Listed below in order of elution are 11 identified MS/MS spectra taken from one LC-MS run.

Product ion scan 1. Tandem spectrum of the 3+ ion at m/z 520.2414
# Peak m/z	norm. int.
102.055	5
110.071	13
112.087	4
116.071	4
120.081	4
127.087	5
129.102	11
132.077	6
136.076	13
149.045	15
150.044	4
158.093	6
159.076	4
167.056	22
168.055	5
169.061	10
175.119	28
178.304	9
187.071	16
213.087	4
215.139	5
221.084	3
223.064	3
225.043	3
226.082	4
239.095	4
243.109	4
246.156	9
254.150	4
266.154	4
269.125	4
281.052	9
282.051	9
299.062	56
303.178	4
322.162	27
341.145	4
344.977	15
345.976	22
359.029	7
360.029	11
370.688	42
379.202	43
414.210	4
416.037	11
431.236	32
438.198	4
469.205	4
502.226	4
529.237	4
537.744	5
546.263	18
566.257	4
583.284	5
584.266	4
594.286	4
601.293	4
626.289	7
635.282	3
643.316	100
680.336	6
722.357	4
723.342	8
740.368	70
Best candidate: NQEISDDPEREAR
Probability correct: 99%
Cleavages seen: 7 of 12 | Taxon: Scylla paramamosain | Precursor neutral mass: 1557.702 Da
Annotated peaks: 175.119 -> y1, 246.156 -> y2, 266.154 -> y4++, 379.202 -> y6++, 537.744 -> y9++, 594.286 -> y10++, 243.109 -> b2, 158.093 -> y1-NH3, 643.316 -> y5-NH3, 322.162 -> y5-NH3++, 740.368 -> y6-NH3, 370.688 -> y6-NH3++, 529.237 -> y9-NH3++, 226.082 -> b2-NH3, 213.087 -> int DP, 583.284 -> int PEREA, 102.055 -> imm E, 112.087 -> imm R-NH3

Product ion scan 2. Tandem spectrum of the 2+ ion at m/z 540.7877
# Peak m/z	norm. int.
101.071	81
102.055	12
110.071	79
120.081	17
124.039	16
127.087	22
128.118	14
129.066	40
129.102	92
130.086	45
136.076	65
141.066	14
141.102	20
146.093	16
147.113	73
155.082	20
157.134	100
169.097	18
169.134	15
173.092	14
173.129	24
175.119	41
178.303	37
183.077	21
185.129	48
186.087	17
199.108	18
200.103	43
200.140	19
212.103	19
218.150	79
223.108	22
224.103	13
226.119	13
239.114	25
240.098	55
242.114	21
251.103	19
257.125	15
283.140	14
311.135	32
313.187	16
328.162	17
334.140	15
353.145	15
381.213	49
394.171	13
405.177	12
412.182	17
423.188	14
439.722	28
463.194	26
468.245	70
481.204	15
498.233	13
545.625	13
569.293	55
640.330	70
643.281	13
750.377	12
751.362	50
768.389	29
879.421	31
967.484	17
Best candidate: LAQQATSYAK
Probability correct: 99%
Cleavages seen: 9 of 9 | Taxon: Scylla paramamosain | Precursor neutral mass: 1079.561 Da
Annotated peaks: 147.113 -> y1, 218.150 -> y2, 381.213 -> y3, 468.245 -> y4, 569.293 -> y5, 640.330 -> y6, 768.389 -> y7, 967.484 -> y9, 185.129 -> b2, 313.187 -> b3, 129.102 -> y1-H2O, 130.086 -> y1-NH3, 200.140 -> y2-H2O, 750.377 -> y7-H2O, 751.362 -> y7-NH3, 879.421 -> y8-NH3, 439.722 -> y8-H2O++, 157.134 -> a2, 155.082 -> int AT-H2O, 173.092 -> int AT, 200.103 -> int AQ, 223.108 -> int SY-CO, 251.103 -> int SY, 257.125 -> int QQ, 328.162 -> int AQQ, 423.188 -> int ATSY, 101.071 -> imm Q, 136.076 -> imm Y

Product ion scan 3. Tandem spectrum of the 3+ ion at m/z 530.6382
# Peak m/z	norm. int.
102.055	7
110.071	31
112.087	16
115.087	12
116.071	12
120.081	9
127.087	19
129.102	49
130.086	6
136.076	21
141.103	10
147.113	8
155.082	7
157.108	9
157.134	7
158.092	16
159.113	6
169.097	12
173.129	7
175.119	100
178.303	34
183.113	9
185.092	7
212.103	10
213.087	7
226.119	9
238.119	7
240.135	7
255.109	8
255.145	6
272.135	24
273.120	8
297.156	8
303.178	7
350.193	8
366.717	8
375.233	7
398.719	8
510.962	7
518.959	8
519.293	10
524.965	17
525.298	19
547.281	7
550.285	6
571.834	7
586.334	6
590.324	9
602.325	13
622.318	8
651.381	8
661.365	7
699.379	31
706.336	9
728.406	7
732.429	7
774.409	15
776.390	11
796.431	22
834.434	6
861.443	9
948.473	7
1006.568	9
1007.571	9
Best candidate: RDRRPLPPAGALDR
Probability correct: 90%
Cleavages seen: 6 of 13 | Taxon: Scylla paramamosain | Precursor neutral mass: 1588.893 Da
Annotated peaks: 175.119 -> y1, 602.325 -> y6, 699.379 -> y7, 350.193 -> y7++, 796.431 -> y8, 398.719 -> y8++, 1006.568 -> y10, 272.135 -> b2, 157.108 -> y1-H2O, 158.092 -> y1-NH3, 273.120 -> y2-NH3, 651.381 -> y12-NH3++, 255.109 -> b2-NH3, 524.965 -> parent-NH3+++, 226.119 -> int PAG, 297.156 -> int PAGA, 112.087 -> imm R-NH3, 525.298 -> parent-NH3+++ 13C, 1007.571 -> y10 13C

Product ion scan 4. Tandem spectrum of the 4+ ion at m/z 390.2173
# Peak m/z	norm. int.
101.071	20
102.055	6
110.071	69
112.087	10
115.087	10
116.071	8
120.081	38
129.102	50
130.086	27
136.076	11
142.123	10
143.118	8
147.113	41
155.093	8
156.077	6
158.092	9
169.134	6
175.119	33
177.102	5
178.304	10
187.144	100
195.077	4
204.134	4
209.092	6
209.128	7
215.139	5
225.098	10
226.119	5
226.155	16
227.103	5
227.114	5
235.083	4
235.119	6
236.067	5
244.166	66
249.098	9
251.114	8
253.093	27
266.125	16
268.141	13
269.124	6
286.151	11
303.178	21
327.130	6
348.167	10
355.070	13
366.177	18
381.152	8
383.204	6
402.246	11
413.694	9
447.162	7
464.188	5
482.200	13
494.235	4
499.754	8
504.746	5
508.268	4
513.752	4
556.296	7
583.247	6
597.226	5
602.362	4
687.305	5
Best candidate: QREGESRLSLVQR
Probability correct: 90%
Cleavages seen: 5 of 12 | Precursor neutral mass: 1556.840 Da
Annotated peaks: 175.119 -> y1, 303.178 -> y2, 402.246 -> y3, 602.362 -> y5, 687.305 -> b6, 158.092 -> y1-NH3, 286.151 -> y2-NH3, 268.141 -> b2-NH3, 227.114 -> b4-H2O++, 583.247 -> b5-NH3, 413.694 -> b7-NH3++, 513.752 -> b9-NH3++, 101.071 -> a1, 102.055 -> imm E, 112.087 -> imm R-NH3

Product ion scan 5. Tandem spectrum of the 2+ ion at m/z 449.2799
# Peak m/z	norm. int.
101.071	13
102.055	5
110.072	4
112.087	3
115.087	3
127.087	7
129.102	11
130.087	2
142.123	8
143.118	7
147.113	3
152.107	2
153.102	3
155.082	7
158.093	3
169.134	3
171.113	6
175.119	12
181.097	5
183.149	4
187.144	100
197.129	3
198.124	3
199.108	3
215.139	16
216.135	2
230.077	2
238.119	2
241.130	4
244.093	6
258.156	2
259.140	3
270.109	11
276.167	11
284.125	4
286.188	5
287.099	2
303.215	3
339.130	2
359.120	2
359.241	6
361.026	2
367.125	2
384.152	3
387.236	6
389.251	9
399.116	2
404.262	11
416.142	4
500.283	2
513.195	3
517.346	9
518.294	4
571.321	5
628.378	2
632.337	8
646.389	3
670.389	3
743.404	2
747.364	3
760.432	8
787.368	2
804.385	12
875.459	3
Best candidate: KVVPDALR
Probability correct: 90%
Cleavages seen: 4 of 7 | Precursor neutral mass: 896.545 Da
Annotated peaks: 175.119 -> y1, 359.241 -> y3, 571.321 -> y5, 670.389 -> y6, 158.093 -> y1-NH3, 112.087 -> imm R-NH3
Probably co-isolated: TLTPGDNEITRK (3+), giving 147.113 -> y1, 215.139 -> b2, 303.215 -> y2, 404.262 -> y3, 517.346 -> y4, 646.389 -> y5, 760.432 -> y6, 875.459 -> y7

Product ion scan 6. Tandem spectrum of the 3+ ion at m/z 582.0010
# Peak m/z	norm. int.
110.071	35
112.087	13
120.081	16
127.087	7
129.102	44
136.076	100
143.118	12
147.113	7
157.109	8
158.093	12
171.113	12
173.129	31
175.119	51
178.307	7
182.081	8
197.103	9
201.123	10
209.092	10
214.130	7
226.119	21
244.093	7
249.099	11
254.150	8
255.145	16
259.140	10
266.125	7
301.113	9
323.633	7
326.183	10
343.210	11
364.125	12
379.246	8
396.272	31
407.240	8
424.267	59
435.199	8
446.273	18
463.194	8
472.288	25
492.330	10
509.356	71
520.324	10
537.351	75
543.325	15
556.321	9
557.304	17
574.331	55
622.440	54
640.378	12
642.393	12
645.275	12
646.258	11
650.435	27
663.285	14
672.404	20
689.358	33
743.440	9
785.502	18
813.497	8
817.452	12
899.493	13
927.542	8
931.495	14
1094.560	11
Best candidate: RGPLIIYNKDQGLTR
Probability correct: 99%
Cleavages seen: 10 of 14 | Taxon: Scylla paramamosain | Precursor neutral mass: 1742.981 Da
Annotated peaks: 175.119 -> y1, 446.273 -> y4, 574.331 -> y5, 689.358 -> y6, 817.452 -> y7, 931.495 -> y8, 1094.560 -> y9, 214.130 -> b2, 424.267 -> b4, 537.351 -> b5, 650.435 -> b6, 813.497 -> b7, 927.542 -> b8, 157.109 -> y1-H2O, 158.093 -> y1-NH3, 259.140 -> y2-NH3, 556.321 -> y5-H2O, 557.304 -> y5-NH3, 197.103 -> b2-NH3, 407.240 -> b4-NH3, 520.324 -> b5-NH3, 396.272 -> a4, 509.356 -> a5, 622.440 -> a6, 785.502 -> a7, 143.118 -> int GL-CO, 171.113 -> int GL, 244.093 -> int DQ, 301.113 -> int DQG, 112.087 -> imm R-NH3, 136.076 -> imm Y

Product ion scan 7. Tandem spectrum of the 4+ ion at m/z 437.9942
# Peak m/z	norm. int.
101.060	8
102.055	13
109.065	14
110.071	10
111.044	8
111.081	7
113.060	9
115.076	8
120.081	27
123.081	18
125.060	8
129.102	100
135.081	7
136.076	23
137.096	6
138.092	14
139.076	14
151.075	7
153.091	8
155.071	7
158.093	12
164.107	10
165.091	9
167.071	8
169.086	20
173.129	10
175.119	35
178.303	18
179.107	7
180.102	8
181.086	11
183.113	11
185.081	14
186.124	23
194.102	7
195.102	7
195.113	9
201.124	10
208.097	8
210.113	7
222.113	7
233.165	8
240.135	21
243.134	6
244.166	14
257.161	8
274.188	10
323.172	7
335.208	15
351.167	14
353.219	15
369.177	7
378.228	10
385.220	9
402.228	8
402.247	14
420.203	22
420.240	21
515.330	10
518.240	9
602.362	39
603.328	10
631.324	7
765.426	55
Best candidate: EKLEEVAGKYSLQVR
Probability correct: 90%
Cleavages seen: 6 of 14 | Precursor neutral mass: 1747.948 Da
Annotated peaks: 175.119 -> y1, 274.188 -> y2, 402.247 -> y3, 515.330 -> y4, 602.362 -> y5, 765.426 -> y6, 158.093 -> y1-NH3, 257.161 -> y2-NH3, 385.220 -> y3-NH3, 240.135 -> b2-H2O, 353.219 -> b3-H2O, 102.055 -> a1, 136.076 -> imm Y

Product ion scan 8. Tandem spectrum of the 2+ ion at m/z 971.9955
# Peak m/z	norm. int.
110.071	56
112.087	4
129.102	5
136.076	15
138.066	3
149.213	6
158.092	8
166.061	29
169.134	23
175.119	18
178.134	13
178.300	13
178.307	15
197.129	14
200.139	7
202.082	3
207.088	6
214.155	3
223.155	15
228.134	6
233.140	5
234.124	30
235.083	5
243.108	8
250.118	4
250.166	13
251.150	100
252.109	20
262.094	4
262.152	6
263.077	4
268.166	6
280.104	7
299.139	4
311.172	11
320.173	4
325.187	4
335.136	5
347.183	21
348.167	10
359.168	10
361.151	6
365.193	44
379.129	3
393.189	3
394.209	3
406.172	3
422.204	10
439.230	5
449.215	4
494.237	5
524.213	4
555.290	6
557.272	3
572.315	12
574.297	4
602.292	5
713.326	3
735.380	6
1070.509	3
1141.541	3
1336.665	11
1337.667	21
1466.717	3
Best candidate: LHNLEPVAGNYYPVNSR
Probability correct: 90%
Cleavages seen: 7 of 16 | Taxon: Scylla paramamosain | Precursor neutral mass: 1941.976 Da
Annotated peaks: 175.119 -> y1, 262.152 -> y2, 572.315 -> y5, 735.380 -> y6, 1336.665 -> y12, 251.150 -> b2, 365.193 -> b3, 158.092 -> y1-NH3, 359.168 -> y3-NH3, 555.290 -> y5-NH3, 233.140 -> b2-H2O, 347.183 -> b3-H2O, 348.167 -> b3-NH3, 223.155 -> a2, 169.134 -> int PV-CO, 197.129 -> int PV, 200.139 -> int NL-CO, 202.082 -> int NS, 228.134 -> int NL, 243.108 -> int AGN, 252.109 -> int HN, 268.166 -> int PVA, 311.172 -> int PVN, 325.187 -> int PVAG, 335.136 -> int GNY, 406.172 -> int AGNY, 439.230 -> int PVAGN, 494.237 -> int HNLE, 602.292 -> int PVAGNY, 110.071 -> imm H, 112.087 -> imm R-NH3, 136.076 -> imm Y

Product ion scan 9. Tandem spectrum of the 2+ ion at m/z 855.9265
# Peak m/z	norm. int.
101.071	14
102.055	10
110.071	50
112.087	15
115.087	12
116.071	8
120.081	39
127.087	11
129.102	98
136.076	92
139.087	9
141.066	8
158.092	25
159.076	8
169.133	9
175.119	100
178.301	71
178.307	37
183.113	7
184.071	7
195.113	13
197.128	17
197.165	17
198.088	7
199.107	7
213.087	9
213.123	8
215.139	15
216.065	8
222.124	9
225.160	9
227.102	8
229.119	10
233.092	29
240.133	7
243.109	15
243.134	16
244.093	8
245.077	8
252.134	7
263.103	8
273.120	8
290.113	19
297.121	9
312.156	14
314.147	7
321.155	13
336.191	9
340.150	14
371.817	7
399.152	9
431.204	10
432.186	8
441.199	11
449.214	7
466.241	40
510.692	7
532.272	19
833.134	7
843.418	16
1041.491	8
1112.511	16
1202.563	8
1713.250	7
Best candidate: KLELDANQAFDQYR
Probability correct: 90%
Cleavages seen: 4 of 13 | Taxon: Scylla paramamosain | Precursor neutral mass: 1709.838 Da
Annotated peaks: 175.119 -> y1, 466.241 -> y3, 1041.491 -> y8, 1112.511 -> y9, 158.092 -> y1-NH3, 321.155 -> y2-NH3, 449.214 -> y3-NH3, 225.160 -> b2-NH3, 314.147 -> int ANQ, 101.071 -> imm Q, 102.055 -> imm E, 112.087 -> imm R-NH3, 120.081 -> imm F, 136.076 -> imm Y

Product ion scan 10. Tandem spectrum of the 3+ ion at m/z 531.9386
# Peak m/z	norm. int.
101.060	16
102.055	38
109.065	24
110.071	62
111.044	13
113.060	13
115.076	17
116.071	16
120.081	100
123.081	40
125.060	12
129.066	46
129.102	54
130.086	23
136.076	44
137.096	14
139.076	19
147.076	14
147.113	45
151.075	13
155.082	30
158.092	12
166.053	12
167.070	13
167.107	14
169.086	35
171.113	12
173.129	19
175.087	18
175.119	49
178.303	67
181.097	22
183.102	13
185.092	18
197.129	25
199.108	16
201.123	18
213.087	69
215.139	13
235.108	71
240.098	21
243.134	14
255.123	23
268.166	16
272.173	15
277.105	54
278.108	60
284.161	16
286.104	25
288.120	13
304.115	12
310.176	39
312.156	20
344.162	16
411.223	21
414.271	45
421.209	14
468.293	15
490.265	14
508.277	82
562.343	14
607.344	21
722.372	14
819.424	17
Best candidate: SSEASITVPDVPTYK
Probability correct: 99%
Cleavages seen: 8 of 14 | Precursor neutral mass: 1592.794 Da
Annotated peaks: 147.113 -> y1, 310.176 -> y2, 411.223 -> y3, 508.277 -> y4, 607.344 -> y5, 722.372 -> y6, 819.424 -> y7, 304.115 -> b3, 129.102 -> y1-H2O, 130.086 -> y1-NH3, 490.265 -> y4-H2O, 286.104 -> b3-H2O, 147.076 -> a2, 288.120 -> int SEA, 312.156 -> int VPD, 102.055 -> imm E, 136.076 -> imm Y

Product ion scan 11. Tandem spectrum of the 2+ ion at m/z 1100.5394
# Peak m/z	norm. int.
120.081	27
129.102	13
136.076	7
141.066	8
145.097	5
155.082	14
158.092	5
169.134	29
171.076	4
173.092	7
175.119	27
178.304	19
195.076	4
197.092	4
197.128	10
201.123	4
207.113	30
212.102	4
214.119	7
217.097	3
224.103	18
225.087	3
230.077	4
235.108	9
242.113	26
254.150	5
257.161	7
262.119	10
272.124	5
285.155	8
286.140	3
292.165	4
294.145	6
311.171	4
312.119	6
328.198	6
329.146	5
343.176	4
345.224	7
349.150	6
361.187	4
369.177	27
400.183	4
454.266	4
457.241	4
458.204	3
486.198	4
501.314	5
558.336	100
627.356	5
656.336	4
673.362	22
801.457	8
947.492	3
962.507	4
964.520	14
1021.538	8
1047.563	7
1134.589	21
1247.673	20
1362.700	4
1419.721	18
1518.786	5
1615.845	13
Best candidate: ATSFNPVGDISM[Oxidation]YKDGGVAVR
Probability correct: 90%
Cleavages seen: 9 of 20 | Precursor neutral mass: 2199.064 Da
Annotated peaks: 175.119 -> y1, 345.224 -> y3, 501.314 -> y5, 558.336 -> y6, 673.362 -> y7, 801.457 -> y8, 964.520 -> y9, 656.336 -> y12++, 173.092 -> b2, 158.092 -> y1-NH3, 257.161 -> y2-NH3, 328.198 -> y3-NH3, 947.492 -> y9-NH3, 1047.563 -> y10-CH4SO, 1134.589 -> y11-CH4SO, 1247.673 -> y12-CH4SO, 1362.700 -> y13-CH4SO, 1419.721 -> y14-CH4SO, 1518.786 -> y15-CH4SO, 1615.845 -> y16-CH4SO, 155.082 -> b2-H2O, 242.113 -> b3-H2O, 145.097 -> a2, 169.134 -> int PV-CO, 197.128 -> int PV, 201.123 -> int IS, 207.113 -> int SF-CO, 212.102 -> int NP, 214.119 -> int GGV, 217.097 -> int SF-H2O, 230.077 -> int DGG, 235.108 -> int SF, 254.150 -> int PVG, 262.119 -> int FN, 272.124 -> int VGD, 285.155 -> int GGVA, 286.140 -> int GDI, 292.165 -> int YK, 311.171 -> int NPV, 329.146 -> int DGGV, 349.150 -> int SFN, 369.177 -> int PVGD, 120.081 -> imm F, 136.076 -> imm Y

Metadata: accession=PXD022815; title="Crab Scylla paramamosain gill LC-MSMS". Sample organism: Scylla paramamosain. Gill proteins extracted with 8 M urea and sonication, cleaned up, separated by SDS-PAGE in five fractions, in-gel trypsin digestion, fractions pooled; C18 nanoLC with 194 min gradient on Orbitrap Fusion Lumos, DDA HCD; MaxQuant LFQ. Enzyme used for proteolysis: trypsin. Instrument: Orbitrap Fusion Lumos (fragmentation by HCD).